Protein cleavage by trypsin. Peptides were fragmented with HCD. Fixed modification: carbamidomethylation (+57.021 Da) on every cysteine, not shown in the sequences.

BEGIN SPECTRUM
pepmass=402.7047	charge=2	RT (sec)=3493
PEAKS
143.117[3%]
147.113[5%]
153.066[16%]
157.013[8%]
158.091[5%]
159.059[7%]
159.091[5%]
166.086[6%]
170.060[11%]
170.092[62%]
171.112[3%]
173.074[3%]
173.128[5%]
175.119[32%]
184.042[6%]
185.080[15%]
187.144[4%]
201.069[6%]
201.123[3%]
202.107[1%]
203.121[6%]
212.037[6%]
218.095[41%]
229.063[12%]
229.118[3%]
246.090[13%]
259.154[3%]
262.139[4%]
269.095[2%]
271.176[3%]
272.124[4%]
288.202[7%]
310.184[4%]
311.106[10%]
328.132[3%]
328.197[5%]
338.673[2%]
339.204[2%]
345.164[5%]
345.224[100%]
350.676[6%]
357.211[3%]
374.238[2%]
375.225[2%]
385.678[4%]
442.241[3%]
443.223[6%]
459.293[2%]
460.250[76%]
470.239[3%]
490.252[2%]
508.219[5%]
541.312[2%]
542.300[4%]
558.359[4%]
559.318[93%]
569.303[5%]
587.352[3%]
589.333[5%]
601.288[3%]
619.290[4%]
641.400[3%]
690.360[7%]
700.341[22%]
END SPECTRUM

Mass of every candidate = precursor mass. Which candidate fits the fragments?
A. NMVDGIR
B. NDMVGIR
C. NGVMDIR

Answer: A (NMVDGIR).

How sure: 0.99
Marked peaks: y3 345.22; y5 559.32; y4 460.25; a2 218.10; y1 175.12; b2 246.09; b2-NH3 229.06; y2 288.20; y6 690.36; y4-NH3 443.22; y1-NH3 158.09; y3-NH3 328.20; internal VDG 272.12; internal GI-CO 143.12; y4-H2O 442.24; b3-NH3 328.13; y2-NH3 271.18; internal GI 171.11; y5-H2O 541.31